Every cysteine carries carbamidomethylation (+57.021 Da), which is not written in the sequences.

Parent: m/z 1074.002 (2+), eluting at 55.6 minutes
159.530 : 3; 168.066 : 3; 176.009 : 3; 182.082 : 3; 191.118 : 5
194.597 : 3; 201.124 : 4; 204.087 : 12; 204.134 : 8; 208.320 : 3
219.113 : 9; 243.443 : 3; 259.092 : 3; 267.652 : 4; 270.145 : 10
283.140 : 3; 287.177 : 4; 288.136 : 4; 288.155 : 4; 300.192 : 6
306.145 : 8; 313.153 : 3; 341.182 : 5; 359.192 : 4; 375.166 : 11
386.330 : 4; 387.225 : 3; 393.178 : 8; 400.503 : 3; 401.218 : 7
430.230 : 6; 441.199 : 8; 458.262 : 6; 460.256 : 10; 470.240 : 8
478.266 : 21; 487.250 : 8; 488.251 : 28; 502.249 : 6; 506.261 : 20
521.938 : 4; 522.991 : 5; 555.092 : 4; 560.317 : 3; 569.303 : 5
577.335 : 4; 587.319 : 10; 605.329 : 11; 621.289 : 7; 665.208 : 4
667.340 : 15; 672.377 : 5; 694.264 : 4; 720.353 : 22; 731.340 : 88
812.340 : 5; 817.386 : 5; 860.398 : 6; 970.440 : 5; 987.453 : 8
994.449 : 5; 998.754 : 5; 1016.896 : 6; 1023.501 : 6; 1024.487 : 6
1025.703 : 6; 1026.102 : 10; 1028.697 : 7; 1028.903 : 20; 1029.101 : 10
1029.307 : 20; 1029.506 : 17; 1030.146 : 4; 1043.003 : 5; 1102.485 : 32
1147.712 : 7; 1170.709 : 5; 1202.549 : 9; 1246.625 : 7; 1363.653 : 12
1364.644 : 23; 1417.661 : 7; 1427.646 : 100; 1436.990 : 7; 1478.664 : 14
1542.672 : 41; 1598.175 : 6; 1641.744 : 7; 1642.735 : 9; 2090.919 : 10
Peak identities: 191.12 -> a2 | 201.12 -> int. SL | 204.13 -> y2 | 219.11 -> b2 | 270.15 -> int. SSL-H2O | 288.14 -> b3-H2O | 288.16 -> int. SSL | 300.19 -> int. SLV | 306.15 -> b3 | 359.19 -> int. ASSL | 375.17 -> b4-H2O | 387.23 -> int. SSLV | 393.18 -> b4 | 430.23 -> y4 | 441.20 -> int. VDPE | 478.27 -> a5 | 487.25 -> y5 | 488.25 -> b5-H2O | 506.26 -> b5 | 577.34 -> a6 | 587.32 -> b6-H2O | 605.33 -> b6 | 667.34 -> y7-CH4SO | 720.35 -> b7 | 731.34 -> y7 | 987.45 -> y9 | 1102.49 -> y10 | 1363.65 -> y13-CH4SO | 1427.65 -> y13 | 1542.67 -> y14 | 1641.74 -> y15 | 1642.74 -> b15-H2O
Hits: {"FASSLVDPEVDQQPM(ox)GPEGK": "very strong, 99%"}
Modifications: oxidation on M15 | Formula: C92H143N23O34S | Intensity explained: 58% | Protein: POZ-, AT hook-, and zinc finger-containing protein 1 (PATZ1, Q9HBE1) | Position in protein: 668-687 | Order taken from the database: F1-A2, P8-V10, P14-M15, P17-E18, G19-K20

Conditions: The sample was sourced from Homo sapiens. The spectra come from peptides that were not subjected to protease digestion. Instrument of acquisition: Q Exactive HF.